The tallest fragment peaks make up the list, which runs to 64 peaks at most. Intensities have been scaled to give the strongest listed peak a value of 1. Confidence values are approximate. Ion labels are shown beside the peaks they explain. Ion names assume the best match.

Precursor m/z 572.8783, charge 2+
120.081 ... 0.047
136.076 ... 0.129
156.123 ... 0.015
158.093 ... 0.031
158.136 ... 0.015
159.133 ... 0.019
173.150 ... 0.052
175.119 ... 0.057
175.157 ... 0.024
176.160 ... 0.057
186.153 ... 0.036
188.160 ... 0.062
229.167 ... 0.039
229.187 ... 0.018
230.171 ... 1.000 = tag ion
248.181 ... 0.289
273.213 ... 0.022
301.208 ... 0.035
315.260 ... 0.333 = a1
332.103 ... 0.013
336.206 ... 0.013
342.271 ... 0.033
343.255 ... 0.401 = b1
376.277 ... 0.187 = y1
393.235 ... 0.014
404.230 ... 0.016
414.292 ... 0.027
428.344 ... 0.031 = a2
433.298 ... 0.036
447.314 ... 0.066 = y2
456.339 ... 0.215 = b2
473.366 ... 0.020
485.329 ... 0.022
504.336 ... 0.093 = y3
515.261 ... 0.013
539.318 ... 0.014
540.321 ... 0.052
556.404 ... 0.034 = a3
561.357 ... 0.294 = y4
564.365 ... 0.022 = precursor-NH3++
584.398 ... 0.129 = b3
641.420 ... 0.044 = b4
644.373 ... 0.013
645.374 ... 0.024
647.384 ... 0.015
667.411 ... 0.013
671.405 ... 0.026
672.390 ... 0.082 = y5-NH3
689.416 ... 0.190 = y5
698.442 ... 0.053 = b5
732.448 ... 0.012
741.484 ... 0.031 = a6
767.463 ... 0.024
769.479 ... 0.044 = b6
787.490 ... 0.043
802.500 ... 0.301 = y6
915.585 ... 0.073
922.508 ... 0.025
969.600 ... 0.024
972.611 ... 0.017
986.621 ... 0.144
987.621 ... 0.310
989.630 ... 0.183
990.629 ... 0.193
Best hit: [TMT6plex]-ILQGGAK[TMT6plex] [0.99]
Modified residues: a TMT 6/10/11-plex tag on the N-terminus and a TMT 6/10/11-plex tag on K7
Molecular formula: C46[13C]8H95N11[15N]2O13
Calculated monoisotopic mass: 1143.7381 Da
Explained intensity: 60%
Bond coverage: 6 of 6
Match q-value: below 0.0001
Source protein: Stomatin (Stom, P54116)
Species: Mus musculus
Measured neutral mass: 1143.742 Da
Residues whose order the peaks leave open: none

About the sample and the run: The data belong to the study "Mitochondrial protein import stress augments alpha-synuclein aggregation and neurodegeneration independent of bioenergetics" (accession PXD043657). The sample is from Mus musculus. Sample conditions: material: spinal cord, Triton X-100 insoluble fraction; extract: 0.5% Triton X-100 insoluble fraction. The digestion used trypsin. Instrument for these spectra: Orbitrap Fusion Lumos.